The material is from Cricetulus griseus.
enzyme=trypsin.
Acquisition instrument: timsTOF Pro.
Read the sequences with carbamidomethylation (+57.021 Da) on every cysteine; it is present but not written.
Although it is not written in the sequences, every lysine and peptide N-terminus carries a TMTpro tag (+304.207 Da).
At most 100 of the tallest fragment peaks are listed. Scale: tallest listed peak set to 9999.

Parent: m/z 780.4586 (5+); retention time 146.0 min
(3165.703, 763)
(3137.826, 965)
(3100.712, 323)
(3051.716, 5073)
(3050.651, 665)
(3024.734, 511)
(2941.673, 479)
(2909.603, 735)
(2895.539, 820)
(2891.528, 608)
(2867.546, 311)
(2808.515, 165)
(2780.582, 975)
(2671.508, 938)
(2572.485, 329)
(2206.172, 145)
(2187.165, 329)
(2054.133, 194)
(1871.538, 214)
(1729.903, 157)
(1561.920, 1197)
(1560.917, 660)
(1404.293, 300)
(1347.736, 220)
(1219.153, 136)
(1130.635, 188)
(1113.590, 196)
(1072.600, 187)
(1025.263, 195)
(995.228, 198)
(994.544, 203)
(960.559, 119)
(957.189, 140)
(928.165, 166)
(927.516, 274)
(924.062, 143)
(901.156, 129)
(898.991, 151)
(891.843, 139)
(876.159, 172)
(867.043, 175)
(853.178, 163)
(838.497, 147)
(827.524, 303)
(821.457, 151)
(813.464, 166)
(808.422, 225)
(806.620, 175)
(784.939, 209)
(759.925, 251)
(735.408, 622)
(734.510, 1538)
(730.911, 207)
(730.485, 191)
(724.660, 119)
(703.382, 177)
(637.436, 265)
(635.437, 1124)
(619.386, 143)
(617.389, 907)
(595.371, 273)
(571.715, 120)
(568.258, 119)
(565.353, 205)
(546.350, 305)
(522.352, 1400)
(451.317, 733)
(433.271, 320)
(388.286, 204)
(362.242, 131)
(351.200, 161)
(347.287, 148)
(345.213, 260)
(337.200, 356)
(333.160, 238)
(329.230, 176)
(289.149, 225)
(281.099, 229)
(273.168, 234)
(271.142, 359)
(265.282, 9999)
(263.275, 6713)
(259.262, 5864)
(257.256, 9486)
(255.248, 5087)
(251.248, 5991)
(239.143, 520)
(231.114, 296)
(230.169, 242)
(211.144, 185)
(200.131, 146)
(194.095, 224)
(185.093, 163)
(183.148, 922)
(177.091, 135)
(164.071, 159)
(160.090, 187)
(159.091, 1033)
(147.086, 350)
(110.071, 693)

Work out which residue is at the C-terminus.
The residue is lysine (K).

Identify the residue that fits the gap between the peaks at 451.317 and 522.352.
The distance between the peaks is 71.035, which fits the residue mass of alanine (A), 71.037.

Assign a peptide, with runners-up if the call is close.
* QLAPIWDKLGETYKDHENIVIAK (confidence 0.99)

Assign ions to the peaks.
110.071 is immonium H, 159.091 is immonium W, 433.271 is b1, 451.317 is y1, 522.352 is y2, 546.350 is b2, 617.389 is b3, 635.437 is y3, 734.510 is y4, 827.524 is b5, 960.559 is y11-H2O++, 1560.917 is b8, 1561.920 is b8 M+1, 2671.508 is b15

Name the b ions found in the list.
b1, b2, b3, b5, b8 and b15.

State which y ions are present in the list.
y1, y2, y3 and y4.